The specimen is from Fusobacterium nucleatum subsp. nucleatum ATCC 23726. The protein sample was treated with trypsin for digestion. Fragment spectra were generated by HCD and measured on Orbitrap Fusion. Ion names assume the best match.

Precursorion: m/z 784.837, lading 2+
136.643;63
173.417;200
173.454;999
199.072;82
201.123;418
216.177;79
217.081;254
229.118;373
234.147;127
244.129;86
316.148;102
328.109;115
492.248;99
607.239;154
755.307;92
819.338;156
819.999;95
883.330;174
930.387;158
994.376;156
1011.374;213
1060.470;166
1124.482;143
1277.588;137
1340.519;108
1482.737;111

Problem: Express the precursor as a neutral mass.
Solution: Evaluating 2 × (m/z − 1.00728) gives 1567.659 Da.

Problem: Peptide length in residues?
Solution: It has 13 residues.

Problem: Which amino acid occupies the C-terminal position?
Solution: The residue is lysine (K).

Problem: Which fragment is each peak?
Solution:
y2 234.147
y7 883.330
y8 1011.374
y9 1124.482
b2 229.118
b3 316.148
y7-CH4SO 819.338
y8-NH3 994.376
y9-CH4SO 1060.470
a2 201.123

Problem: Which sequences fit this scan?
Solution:
1. VESELQEM[+15.9949]DEESK: 0.99

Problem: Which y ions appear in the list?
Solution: y2, y7, y8 and y9.

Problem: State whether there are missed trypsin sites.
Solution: None present.

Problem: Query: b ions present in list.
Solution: b2 and b3.

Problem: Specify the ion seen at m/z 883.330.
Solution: The peak at m/z 883.330 belongs to y7, i.e. the last 7 residues (EMDEESK), charge 1+.